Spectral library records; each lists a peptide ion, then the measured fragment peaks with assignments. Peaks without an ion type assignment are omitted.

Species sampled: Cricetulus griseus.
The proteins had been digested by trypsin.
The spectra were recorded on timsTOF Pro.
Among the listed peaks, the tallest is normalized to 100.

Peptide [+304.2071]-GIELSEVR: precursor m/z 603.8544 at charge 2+
{102.056, 9} <immonium E>
{158.094, 26} <y(1)-NH3>
{237.125, 8} <y(4)-NH3++>
{257.162, 100} <y(2)-NH3>
{274.190, 8} <y(2)>
{403.234, 3} <y(3)>
{475.321, 6} <b(2)>
{490.259, 3} <y(4)>
{717.447, 9} <b(4)>
{732.389, 5} <y(6)>
{786.470, 6} <b(5)-H2O>
{804.477, 9} <b(5)>
{933.522, 9} <b(6)>
{1206.705, 46} <p>
Reliability: good